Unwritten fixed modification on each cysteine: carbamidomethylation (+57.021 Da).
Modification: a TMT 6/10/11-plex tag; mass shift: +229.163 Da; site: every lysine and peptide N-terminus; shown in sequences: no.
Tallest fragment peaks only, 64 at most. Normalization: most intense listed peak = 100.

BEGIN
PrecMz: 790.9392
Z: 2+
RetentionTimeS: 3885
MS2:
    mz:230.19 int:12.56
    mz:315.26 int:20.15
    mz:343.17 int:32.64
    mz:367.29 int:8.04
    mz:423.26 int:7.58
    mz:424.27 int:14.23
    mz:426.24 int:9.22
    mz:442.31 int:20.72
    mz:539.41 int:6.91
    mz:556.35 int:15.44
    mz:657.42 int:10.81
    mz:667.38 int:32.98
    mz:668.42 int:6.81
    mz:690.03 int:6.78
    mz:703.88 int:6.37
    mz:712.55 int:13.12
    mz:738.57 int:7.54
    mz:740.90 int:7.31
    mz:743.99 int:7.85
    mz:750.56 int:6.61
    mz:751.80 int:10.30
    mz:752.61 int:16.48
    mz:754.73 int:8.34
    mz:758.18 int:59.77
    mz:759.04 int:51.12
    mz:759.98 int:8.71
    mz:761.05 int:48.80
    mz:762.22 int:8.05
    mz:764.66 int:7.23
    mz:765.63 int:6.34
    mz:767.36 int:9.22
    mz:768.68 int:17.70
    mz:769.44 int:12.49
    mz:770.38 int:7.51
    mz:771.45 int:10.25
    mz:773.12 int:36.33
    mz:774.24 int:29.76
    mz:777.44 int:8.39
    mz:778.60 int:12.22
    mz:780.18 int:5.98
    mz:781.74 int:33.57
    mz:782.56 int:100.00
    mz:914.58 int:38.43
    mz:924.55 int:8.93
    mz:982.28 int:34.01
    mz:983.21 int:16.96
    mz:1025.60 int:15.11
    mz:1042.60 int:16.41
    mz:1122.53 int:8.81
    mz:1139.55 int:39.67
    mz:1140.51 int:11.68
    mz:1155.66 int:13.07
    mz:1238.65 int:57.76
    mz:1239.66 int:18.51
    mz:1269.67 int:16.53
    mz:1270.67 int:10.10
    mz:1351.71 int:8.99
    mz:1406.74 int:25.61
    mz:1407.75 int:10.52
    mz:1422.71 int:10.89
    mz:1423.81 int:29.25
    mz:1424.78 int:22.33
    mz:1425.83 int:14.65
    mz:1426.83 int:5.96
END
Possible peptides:
1. IVNTQEQLNHR | near certain, 99%
Mods: only the fixed ones
Calculated mass: 1579.8633 Da
Error: +0.3 ppm
Explained intensity: 42%
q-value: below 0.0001
Species: Homo sapiens
Precursor neutral mass: 1579.864 Da
Order not fixed by the main ion series: Q5-E6
Peak annotations: 315.26 a1, 343.17 b1, 424.27 b2-18, 426.24 y3, 442.31 b2, 556.35 b3, 657.42 b4, 667.38 y5, 668.42 y5 isotope, 703.88 b10^2, 767.36 b5-18, 781.74 p-18^2, 914.58 b6, 924.55 y7, 1025.60 y8, 1042.60 b7, 1122.53 y9-17, 1139.55 y9, 1140.51 y9 isotope, 1155.66 b8, 1238.65 y10, 1239.66 y10 isotope, 1269.67 b9, 1270.67 b9 isotope, 1406.74 b10, 1407.75 b10 isotope

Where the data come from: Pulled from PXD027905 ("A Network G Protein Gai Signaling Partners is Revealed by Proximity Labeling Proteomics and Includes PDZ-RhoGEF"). The specimen is from Homo sapiens. Cleavage enzyme: trypsin. Acquired on Orbitrap Fusion with CID. Fragments were measured at unit resolution, so match them within 0.5 m/z.